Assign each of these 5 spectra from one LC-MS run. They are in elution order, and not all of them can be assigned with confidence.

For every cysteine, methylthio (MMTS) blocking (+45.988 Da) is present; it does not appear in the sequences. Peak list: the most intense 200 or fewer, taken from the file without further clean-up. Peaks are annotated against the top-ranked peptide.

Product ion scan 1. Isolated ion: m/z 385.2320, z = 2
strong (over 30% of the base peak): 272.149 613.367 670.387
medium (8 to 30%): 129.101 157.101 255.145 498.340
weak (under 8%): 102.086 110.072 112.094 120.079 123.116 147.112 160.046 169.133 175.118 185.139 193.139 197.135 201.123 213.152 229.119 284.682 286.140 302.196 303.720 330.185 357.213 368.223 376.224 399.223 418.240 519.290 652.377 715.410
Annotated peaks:
  129.101 a2
  175.118 y1
  201.123 int(DL-CO)
  229.119 int(DL)
  255.145 y2-NH3
  286.140 int(GDL)
  368.223 y3-NH3
  376.224 prec-H2O²⁺
  399.223 int(GDLL)
  498.340 y4
  613.367 y5
  652.377 y6-H2O
  670.387 y6
Match: VGDLLPR
Estimated confidence: 85%
Order not shown by the fragments: L4-P6

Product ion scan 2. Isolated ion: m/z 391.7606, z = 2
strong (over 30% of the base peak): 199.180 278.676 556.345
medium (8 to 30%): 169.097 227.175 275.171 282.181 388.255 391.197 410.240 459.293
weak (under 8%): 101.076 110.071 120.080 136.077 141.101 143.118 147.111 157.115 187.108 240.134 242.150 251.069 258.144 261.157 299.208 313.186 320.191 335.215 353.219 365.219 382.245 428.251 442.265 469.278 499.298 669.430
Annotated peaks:
  141.101 int(PA-CO)
  147.111 y1
  169.097 int(PA)
  199.180 a2
  227.175 b2
  242.150 int(LQ)
  258.144 y2-NH3
  275.171 y2
  278.676 y5²⁺
  282.181 int(LPA)
  313.186 int(ALQ)
  335.215 y6²⁺
  388.255 y3
  410.240 int(PALQ)
  442.265 y4-NH3
  459.293 y4
  556.345 y5
  669.430 y6
Match: LLPALQK
Estimated confidence: 98%
Order not shown by the fragments: none

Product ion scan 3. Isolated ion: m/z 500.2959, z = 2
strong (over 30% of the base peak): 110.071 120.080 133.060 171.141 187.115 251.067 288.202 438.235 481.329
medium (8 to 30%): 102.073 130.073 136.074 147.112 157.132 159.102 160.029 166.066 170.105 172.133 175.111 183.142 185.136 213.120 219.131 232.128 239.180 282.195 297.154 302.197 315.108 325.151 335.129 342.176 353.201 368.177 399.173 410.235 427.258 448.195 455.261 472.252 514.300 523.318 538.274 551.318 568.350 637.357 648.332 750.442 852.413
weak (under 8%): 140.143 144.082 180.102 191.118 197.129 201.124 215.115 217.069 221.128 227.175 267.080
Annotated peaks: none made
Match: unknown

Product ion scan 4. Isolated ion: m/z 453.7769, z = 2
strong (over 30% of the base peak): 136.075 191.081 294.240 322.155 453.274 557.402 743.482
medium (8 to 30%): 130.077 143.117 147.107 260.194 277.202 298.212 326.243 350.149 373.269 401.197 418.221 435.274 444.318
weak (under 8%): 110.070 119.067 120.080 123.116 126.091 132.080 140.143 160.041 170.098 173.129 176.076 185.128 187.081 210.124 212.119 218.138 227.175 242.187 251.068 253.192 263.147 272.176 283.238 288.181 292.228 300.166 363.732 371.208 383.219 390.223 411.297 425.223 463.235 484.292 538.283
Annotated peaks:
  136.075 imm. Y
  185.128 int(LA)
  227.175 int(LL)
  242.187 y2-H2O
  260.194 y2
  298.212 int(LAL)
  322.155 a2
  350.149 b2
  363.732 y6-NH3²⁺
  371.208 int(WLA)
  411.297 int(LALL)
  444.318 y4
  463.235 b3
  484.292 int(WLAL)
  557.402 y5
  743.482 y6
Match: YWLALLK
Estimated confidence: 45%

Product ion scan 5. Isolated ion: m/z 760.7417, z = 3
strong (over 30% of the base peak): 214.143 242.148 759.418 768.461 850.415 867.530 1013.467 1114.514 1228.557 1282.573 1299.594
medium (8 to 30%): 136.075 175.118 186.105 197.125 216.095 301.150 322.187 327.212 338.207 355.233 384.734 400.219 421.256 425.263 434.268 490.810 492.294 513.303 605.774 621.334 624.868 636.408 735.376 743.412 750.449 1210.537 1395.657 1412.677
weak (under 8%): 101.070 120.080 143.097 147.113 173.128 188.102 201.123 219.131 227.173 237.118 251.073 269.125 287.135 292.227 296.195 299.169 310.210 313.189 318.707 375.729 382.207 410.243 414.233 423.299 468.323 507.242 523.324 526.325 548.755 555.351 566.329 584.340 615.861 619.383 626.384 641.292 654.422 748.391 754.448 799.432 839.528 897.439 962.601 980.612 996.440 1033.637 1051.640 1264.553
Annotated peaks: none made
Match: none found

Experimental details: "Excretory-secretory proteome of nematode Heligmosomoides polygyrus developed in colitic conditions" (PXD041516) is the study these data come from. The sample was prepared from Heligmosomoides polygyrus bakeri. The study compares the excretory-secretory proteins of Heligmosomoides polygyrus bakeri fourth-stage larvae, males and females, that developed in mice with dextran sulphate sodium-induced colitis or in untreated control mice. Larvae were collected six days after infection, cultured by sex, and their secreted proteins identified by LC-MS/MS. Experimental condition: material: excretory-secretory products; time: L4 stage (6 days post infection). Digestion of the proteins employed trypsin. The mass spectrometer was LTQ Orbitrap Elite.